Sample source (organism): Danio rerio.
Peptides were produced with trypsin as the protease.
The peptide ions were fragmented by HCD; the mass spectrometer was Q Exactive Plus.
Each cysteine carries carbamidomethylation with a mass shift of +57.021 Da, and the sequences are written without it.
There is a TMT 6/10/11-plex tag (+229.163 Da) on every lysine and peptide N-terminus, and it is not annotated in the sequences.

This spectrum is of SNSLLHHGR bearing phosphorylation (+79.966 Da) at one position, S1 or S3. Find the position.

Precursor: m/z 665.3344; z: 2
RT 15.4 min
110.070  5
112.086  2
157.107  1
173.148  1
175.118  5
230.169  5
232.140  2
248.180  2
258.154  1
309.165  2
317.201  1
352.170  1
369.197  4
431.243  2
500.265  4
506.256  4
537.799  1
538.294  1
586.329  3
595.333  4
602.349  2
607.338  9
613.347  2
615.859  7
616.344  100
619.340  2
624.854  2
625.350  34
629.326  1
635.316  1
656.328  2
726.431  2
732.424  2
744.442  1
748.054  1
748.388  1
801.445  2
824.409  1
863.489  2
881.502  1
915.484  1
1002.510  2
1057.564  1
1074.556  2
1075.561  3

SNS[+79.9663]LLHHGR, with S3 as the site. The site that agrees with b1 at 317.201 and b2 at 431.243 is S3 and not S1.

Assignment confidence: high
Matched peaks:
110.070,imm. H
112.086,imm. R-NH3
157.107,y1-H2O
175.118,y1
230.169,intact tag
232.140,y2
317.201,b1
352.170,y3-NH3
369.197,y3
431.243,b2
500.265,b3-H3PO4
506.256,y4
613.347,b4-H3PO4
616.344,parent-H3PO4++
619.340,y5
656.328,parent-H2O++
726.431,b5-H3PO4
732.424,y6
801.445,y7-H3PO4
824.409,b5
863.489,b6-H3PO4
915.484,y8-H3PO4
1057.564,b8-H3PO4